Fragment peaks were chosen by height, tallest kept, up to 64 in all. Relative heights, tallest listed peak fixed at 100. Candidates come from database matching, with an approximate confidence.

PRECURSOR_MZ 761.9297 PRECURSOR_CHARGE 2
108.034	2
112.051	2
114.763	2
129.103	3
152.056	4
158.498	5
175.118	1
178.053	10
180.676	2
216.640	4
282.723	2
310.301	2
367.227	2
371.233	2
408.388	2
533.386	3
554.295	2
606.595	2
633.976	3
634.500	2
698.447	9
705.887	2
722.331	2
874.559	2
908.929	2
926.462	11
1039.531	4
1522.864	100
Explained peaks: y1 +R at 175.12, y8 at 926.46, y9 +I at 1039.53, b3 +LKE at 371.23
Possible sequences:
#1 LKEIIHQQMGGLR (probable)
Theoretical neutral mass: 1521.8450 Da | Precursor error: -0.1 ppm | Backbone bonds with an ion: 4 of 12

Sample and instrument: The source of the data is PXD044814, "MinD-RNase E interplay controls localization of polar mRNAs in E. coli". Sample organism: Escherichia coli. The proteins underwent trypsin digestion. The mass spectrometer used for acquisition was Q Exactive Plus. Charge deconvolution was applied to those fragments whose charge was readable.